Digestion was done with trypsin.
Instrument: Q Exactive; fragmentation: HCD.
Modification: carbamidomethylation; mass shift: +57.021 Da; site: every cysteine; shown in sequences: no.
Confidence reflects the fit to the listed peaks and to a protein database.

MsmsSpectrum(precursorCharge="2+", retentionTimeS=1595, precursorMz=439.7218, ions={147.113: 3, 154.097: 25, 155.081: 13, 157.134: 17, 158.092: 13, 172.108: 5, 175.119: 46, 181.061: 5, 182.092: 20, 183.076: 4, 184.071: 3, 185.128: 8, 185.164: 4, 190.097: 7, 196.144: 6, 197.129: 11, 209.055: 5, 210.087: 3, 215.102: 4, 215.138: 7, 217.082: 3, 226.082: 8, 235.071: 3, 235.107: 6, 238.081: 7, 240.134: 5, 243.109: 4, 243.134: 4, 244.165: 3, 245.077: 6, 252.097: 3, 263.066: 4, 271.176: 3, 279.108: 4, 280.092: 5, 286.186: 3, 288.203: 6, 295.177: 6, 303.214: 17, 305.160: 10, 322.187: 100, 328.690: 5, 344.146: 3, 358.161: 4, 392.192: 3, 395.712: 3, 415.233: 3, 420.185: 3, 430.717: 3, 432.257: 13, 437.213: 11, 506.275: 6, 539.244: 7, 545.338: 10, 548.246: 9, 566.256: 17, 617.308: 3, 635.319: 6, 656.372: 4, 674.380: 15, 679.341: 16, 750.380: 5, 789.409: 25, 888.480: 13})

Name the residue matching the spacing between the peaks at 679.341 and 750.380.
The two peaks differ by 71.039; this matches alanine (A), residue mass 71.037.

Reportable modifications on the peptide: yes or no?
Negative.

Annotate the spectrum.
175.119: y1, 322.187: y2, 437.213: y3, 566.256: y4, 679.341: y5, 750.380: y6, 158.092: y1-17, 305.160: y2-17, 420.185: y3-17, 548.246: y4-18, 182.092: b2-18, 183.076: b2-17, 295.177: b3-18, 539.244: b5-18, 172.108: a2, 430.717: parent-18^2, 157.134: internal AL-28, 185.128: internal AL, 215.138: internal LE-28, 217.082: internal ED-28, 243.134: internal LE, 245.077: internal ED, 358.161: internal LED

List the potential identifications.
QALEDFR
P(correct): 99%

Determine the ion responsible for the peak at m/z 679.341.
Ion: y5. m/z: 679.341. Corresponds to the last 5 residues (LEDFR), charge 1+.

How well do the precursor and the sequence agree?
Error in ppm: -0.4 (calculated m/z 439.7220).

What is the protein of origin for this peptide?
Fructose-bisphosphate aldolase (MMYC01_201349, G0Z837), residues 352 to 358.